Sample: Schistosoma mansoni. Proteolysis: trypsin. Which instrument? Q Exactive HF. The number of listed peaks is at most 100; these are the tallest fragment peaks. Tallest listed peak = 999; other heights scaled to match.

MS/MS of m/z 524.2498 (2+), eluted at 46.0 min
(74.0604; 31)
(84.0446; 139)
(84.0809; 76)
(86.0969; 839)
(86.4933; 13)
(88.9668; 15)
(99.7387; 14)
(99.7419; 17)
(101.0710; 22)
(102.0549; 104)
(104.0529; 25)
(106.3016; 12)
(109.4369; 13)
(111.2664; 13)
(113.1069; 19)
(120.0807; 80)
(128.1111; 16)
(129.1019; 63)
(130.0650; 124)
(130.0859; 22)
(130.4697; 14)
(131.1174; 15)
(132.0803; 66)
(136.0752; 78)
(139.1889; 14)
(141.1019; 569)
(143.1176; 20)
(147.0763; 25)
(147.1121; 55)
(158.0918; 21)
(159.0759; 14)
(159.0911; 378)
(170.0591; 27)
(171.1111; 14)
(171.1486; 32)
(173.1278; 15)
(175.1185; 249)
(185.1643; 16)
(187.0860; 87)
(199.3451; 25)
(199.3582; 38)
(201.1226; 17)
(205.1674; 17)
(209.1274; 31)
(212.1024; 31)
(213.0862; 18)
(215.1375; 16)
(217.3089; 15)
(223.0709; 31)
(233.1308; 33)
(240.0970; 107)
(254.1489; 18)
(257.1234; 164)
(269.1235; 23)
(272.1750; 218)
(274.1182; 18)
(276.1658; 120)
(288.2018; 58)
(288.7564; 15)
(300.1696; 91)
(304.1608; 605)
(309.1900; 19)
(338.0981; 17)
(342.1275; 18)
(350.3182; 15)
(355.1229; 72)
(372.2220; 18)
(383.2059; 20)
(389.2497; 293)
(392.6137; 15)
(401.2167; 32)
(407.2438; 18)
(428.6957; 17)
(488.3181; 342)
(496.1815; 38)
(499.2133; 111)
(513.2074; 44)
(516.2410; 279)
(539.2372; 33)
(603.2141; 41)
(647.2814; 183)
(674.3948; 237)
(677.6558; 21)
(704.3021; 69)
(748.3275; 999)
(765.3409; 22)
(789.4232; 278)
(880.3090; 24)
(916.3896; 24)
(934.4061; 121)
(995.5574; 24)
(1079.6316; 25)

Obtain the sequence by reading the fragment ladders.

The neutral mass calculated from the precursor m/z 524.2498 and charge 2+ is 1046.485 Da.

y series, C-terminal end first, starting from the mass of water plus a proton (19.018):
y1 175.1185: +156.1007 = R
y2 304.1608: +129.0423 = E
y4 516.2410: +212.0802 = a gap that fits D + P (order open)
y5 647.2814: +131.0404 = M
y6 748.3275: +101.0461 = T
y7 934.4061: +186.0786 = W
Last y -> MH+ (whole peptide): 113.09 = L/I

Start at 1.007 (a proton) and follow the b series from the N-terminus:
b2 300.1696: +299.1623 = a gap that fits L/I + W (order open)
b3 401.2167: +101.0471 = T

These steps get as far as LWTM[gap 212.0802]ER, leaving the gaps open. Each L may be isoleucine.

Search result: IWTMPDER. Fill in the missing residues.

212.0802 Da is PD, whose residues add up to 212.080.
Its calculated mass is 1046.486 Da, and the precursor gives 1046.485.

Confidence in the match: confident, 99%
Matched peaks:
74.0604,immonium T
84.0446,immonium E-H2O
86.0969,immonium L/I
102.0549,immonium E
104.0529,immonium M
158.0918,y1-NH3
159.0911,immonium W
175.1185,y1
213.0862,int PD
272.1750,a2
300.1696,b2
304.1608,y2
342.1275,int PDE
383.2059,b3-H2O
401.2167,b3
499.2133,y4-NH3
516.2410,y4
647.2814,y5
748.3275,y6
916.3896,y7-H2O
934.4061,y7